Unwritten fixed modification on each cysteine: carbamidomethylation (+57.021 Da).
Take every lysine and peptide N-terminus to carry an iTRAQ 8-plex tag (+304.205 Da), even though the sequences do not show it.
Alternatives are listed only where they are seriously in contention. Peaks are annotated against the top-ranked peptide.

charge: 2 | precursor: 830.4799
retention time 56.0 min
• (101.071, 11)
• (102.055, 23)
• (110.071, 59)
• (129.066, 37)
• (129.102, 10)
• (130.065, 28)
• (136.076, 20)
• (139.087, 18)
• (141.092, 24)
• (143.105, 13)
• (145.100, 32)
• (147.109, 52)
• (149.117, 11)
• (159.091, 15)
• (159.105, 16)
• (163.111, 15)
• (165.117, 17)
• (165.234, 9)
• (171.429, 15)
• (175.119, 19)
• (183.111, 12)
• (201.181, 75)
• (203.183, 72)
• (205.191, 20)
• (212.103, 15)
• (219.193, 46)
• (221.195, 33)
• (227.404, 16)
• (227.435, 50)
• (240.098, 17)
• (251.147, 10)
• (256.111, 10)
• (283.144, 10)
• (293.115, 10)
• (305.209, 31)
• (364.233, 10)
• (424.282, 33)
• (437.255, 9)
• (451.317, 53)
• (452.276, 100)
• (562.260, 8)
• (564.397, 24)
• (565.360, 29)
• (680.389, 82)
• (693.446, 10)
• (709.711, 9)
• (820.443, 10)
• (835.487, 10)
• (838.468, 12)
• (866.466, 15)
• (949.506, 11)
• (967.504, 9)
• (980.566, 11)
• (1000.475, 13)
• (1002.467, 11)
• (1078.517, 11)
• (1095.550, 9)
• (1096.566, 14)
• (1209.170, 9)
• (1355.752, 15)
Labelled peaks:
451.32	y1 +K
564.40	y2 +L
693.45	y3 +E
980.57	y5 +WT
452.28	b1 +F
565.36	b2 +L
680.39	b3 +D
866.47	b4 +W
967.50	b5 +T
1096.57	b6 +E
949.51	b5-18
424.28	a1
838.47	a4
102.06	imm(E)
159.09	imm(W)
305.21	cleaved tag
Candidate sequences:
1. FLDWTELK: 0.99
PTMs: only the fixed ones
Backbone bonds with an ion: 7 of 7
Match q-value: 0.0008
Neutral mass: 1658.945 Da
Residues whose order the peaks leave open: none

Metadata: Taxon: Capra hircus. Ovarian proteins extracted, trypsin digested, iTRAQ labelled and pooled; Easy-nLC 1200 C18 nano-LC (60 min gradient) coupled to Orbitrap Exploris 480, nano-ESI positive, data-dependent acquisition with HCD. Sample details: strain: Anhui white goat; material: ovary; itraq mix: prepubertal and pubertal ovaries. Enzyme: trypsin.